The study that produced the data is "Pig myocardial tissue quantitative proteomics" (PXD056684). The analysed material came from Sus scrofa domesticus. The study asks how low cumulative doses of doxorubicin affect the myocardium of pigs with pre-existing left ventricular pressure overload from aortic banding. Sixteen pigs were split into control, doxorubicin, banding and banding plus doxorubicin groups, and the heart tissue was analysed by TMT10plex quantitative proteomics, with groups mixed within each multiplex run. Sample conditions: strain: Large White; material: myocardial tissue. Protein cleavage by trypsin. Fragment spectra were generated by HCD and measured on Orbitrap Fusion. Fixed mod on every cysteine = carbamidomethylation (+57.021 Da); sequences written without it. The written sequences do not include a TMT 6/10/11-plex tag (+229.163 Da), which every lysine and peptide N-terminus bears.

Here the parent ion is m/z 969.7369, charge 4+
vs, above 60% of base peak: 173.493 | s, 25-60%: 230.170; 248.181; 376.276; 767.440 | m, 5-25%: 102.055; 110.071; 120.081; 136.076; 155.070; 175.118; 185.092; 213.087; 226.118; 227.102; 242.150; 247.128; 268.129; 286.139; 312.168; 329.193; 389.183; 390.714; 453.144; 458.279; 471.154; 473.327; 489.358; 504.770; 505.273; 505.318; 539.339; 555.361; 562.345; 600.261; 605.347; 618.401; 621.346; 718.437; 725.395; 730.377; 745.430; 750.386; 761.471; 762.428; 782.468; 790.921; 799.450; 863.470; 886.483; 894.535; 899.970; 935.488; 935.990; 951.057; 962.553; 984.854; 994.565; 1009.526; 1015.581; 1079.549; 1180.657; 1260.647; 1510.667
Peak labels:
- immonium E, 102.055
- immonium Y, 136.076
- y_1+, 175.118
- intact tag, 230.170
- int(PST-H2O), 268.129
- int(PST), 286.139
- y_3-NH3+, 312.168
- y_3+, 329.193
- int(PQY), 389.183
- b_2+, 458.279
- y_5+, 555.361
- b_3+, 621.346
- int(PQYLDL), 730.377
- b_4+, 750.386
- y_7+, 767.440
- b_5+, 863.470
- y_9+, 994.565
- b_7+, 1079.549
- y_11+, 1180.657
Rank 1: VEYELSEEGDEPQYLDLPSTATSVNIPDLLPGR (fairly high, 90%)
Modified residues: only the fixed ones; Molecular formula: C168[13C]4H268N39[15N]O61; Intensity explained: 32%; Precursor neutral mass: 3874.918 Da; Order taken from the database: V1-E2, S6-E7, E8-T22, S23-V24, N25-I26, P27-D28, P31-G32